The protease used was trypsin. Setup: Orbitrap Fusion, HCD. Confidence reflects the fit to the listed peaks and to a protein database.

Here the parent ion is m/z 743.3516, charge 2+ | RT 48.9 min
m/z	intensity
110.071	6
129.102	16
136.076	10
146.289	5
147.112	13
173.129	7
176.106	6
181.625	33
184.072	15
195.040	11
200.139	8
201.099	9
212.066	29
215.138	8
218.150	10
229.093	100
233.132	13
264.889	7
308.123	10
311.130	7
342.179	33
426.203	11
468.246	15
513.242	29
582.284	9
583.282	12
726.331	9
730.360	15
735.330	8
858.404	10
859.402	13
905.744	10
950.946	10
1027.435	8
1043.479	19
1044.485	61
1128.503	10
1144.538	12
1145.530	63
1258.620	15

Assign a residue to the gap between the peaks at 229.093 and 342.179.
The observed gap, 113.086, agrees with the residue mass of leucine or isoleucine (L/I), 113.084.

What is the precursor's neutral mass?
It comes to 1484.689 Da, via (m/z − 1.00728) × 2.

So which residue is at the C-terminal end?
K (lysine).

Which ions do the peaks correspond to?
147.112: y1 +K, 218.150: y2 +A, 468.246: y4 +SY, 582.284: y5 +N, 858.404: y7 +EF, 1043.479: y9 +GQ, 1144.538: y10 +T, 229.093: b2 +NN, 342.179: b3 +L, 129.102: y1-H2O, 200.139: y2-H2O, 513.242: y9-H2O 2+, 212.066: b2-NH3, 426.203: b4-NH3, 201.099: a2, 215.138: int(LT), 136.076: Imm-Y

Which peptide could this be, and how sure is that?
NNLTGQEFNSYAK - 99%

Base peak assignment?
The peak at m/z 229.093 is assigned to b2, which represents the first 2 residues (NN), charge 1+.

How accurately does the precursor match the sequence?
The error is -0.6 ppm relative to the theoretical m/z of 743.3521.